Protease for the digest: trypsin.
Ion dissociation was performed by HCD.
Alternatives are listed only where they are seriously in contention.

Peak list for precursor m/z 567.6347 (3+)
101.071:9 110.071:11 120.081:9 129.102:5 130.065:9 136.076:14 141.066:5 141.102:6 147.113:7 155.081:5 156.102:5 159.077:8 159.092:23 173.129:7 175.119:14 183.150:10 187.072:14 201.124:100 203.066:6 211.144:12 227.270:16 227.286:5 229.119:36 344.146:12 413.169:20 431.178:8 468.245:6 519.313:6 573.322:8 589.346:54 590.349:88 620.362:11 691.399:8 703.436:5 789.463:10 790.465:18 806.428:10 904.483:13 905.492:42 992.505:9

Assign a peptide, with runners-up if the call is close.
- ADAPLIQWDATSATLK (almost certain)

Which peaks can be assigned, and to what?
101.071 [imm Q], 129.102 [y1-H2O], 147.113 [y1], 159.077 [a2], 159.092 [imm W], 187.072 [b2], 468.245 [b5], 519.313 [y5], 620.362 [y6], 691.399 [y7], 806.428 [y8], 992.505 [y9]

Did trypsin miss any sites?
Count: 0.

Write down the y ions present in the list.
y1, y5, y6, y7, y8 and y9.